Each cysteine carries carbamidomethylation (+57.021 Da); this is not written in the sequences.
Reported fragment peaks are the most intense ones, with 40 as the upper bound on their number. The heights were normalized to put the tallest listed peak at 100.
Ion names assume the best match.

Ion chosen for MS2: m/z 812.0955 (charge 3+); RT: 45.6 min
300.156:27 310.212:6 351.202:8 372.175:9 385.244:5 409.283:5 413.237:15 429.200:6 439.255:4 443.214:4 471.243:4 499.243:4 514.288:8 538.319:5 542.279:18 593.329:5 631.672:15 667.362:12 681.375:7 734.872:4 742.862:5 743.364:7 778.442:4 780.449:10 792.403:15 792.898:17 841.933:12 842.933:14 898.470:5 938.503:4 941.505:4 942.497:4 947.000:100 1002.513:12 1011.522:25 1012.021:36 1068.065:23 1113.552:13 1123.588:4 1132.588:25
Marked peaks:
351.20	y3 +FGK
593.33	y5 +EL
778.44	y7 +GK
941.51	y8 +Y
1113.55	y10 +GD
742.86	y13^2 +EEL
792.40	y14^2 +V
841.93	y15^2 +V
898.47	y16^2 +L
947.00	y17^2 +P
1011.52	y18^2 +E
1068.07	y19^2 +L
1132.59	y20^2 +E
300.16	b3 +AVE
413.24	b4 +L
542.28	b5 +E
1002.51	y18-18^2
1123.59	y20-18^2
385.24	a4
514.29	a5
310.21	int. PLV
372.18	int. ELE
409.28	int. PLVV
439.26	int. EPLV
471.24	int. VELE
538.32	int. PLVVE
667.36	int. PLVVEE
743.36	y13^2 iso1
792.90	y14^2 iso1
1012.02	y18^2 iso1
Peptide call: AVELEPLVVEELGDYGKELFGK - 0.99
Modified residues: none
Elemental formula: C112H176N24O36
Mass error: -1.3 ppm
Backbone bonds with an ion: 13 of 21
Stretches of unproven order: A1-V2, E10-L12, G13-D14, G16-K17, E18-L19, F20-K22

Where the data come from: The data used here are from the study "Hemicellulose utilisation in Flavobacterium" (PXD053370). Species: Flavobacterium sp. F52. Whole-cell proteomics of Flavobacterium strains grown on xyloglucan versus glucose as sole carbon source to identify the machinery for xyloglucan utilisation. Triplicate cultures were compared by label-free quantification, revealing an induced polysaccharide utilisation locus (XyGUL). Experimental condition: strain: DSM2064 (UW101); material: whole cells; medium: minimal A medium with glucose. Cleavage enzyme: trypsin. Acquisition was done on Orbitrap Fusion.